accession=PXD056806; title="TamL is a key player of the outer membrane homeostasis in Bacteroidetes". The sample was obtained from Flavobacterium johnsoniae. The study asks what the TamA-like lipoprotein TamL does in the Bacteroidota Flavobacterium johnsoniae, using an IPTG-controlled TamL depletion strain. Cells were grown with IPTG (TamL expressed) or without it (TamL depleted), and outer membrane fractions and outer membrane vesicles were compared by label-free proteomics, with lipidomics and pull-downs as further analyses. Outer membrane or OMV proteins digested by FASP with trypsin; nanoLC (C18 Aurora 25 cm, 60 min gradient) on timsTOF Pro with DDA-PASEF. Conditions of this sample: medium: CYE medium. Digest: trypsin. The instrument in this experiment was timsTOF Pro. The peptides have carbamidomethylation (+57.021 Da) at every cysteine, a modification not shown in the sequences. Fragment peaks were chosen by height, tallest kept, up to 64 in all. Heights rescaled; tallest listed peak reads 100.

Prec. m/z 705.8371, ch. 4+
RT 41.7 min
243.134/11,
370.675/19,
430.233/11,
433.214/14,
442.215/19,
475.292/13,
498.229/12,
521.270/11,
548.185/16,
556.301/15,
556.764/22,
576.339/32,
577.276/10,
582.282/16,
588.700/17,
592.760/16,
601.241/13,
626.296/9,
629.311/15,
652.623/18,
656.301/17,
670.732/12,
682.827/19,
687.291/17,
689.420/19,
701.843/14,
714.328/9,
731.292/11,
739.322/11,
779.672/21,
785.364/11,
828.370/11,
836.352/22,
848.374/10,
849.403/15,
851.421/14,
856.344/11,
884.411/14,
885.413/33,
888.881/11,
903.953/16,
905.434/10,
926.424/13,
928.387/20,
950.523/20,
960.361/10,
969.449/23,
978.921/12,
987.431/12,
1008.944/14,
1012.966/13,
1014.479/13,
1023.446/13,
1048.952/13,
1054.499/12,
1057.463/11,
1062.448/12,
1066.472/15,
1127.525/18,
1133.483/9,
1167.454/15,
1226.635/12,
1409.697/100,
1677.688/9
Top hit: AVSSSHNISMSGGGEHGNYTASITSIQK (0.90)
Modifications: none | Elemental formula: C116H186N36O44S | Monoisotopic mass: 2819.3144 Da | Share of listed intensity explained: 29% | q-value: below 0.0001 | From protein: SusC-like TonB-dependent receptor (Fjoh_3127, A5FF77) | Location: 292-319 | Neutral mass: 2819.319 Da
Annotated peaks:
430.233  int. TSIQ
433.214  b9-H2O++
442.215  b9++
475.292  y4
556.301  y10++
576.339  y5
689.420  y6
701.843  y13-NH3++
849.403  b26+++
851.421  y17-H2O++
903.953  y18++
928.387  b19-NH3++
969.449  y19++
978.921  b20-NH3++
987.431  b20++
1012.966  y20++
1014.479  b10
1057.463  b22-H2O++
1066.472  b22++